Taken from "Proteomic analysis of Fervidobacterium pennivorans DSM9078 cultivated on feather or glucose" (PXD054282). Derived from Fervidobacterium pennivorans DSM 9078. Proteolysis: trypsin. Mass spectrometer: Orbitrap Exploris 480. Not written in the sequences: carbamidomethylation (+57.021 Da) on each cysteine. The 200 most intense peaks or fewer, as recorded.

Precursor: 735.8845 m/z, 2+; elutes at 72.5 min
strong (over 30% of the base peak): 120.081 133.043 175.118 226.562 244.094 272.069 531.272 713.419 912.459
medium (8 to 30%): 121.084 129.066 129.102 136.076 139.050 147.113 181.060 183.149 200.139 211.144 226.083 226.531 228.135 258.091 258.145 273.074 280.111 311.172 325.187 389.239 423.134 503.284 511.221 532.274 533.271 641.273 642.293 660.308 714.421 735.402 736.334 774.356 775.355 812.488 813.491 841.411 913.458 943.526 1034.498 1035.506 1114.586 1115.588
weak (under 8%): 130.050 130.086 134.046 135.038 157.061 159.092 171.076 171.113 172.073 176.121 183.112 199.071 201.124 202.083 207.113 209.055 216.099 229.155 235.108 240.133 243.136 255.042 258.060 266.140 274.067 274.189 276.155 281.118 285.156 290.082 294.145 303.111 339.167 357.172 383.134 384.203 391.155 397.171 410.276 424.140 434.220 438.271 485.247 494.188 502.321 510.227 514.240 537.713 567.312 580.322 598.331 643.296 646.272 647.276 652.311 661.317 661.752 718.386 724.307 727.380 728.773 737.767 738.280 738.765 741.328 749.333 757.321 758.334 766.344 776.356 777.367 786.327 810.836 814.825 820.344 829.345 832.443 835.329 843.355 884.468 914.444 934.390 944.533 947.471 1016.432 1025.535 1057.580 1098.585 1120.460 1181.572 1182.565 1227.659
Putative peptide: ENIGNMVPLNIEK [0.99]
Molecular formula: C63H107N17O21S
Explained intensity: 29%
Cleavages seen: 10 of 12
Protein match: ABC-type Fe3+-hydroxamate transport system, periplasmic component (Ferpe_0795, H9UBL8)
Protein's organism: Fervidobacterium pennivorans
Peptide ends: one end was not made by the enzyme
Residues the ladder does not order: E1-N2, P8-L9
Ions assigned:
* 129.10 = y1-H2O
* 130.09 = y1-NH3
* 147.11 = y1
* 216.10 = a2
* 226.08 = b2-H2O
* 244.09 = b2
* 258.15 = y2-H2O
* 276.16 = y2
* 285.16 = int(NIG)
* 303.11 = int(GNM)
* 325.19 = int(PLN)
* 339.17 = b3-H2O
* 357.17 = b3
* 389.24 = y3
* 397.17 = b4-NH3
* 438.27 = int(PLNI)
* 503.28 = y4
* 510.23 = b5-H2O
* 511.22 = b5-NH3
* 567.31 = int(PLNIE)
* 641.27 = b6-H2O
* 713.42 = y6
* 714.42 = y6+i
* 727.38 = precursor-NH3²⁺
* 741.33 = b7-NH3
* 812.49 = y7
* 813.49 = y7+i
* 943.53 = y8
* 944.53 = y8+i
* 1057.58 = y9
* 1114.59 = y10
* 1115.59 = y10+i
* 1227.66 = y11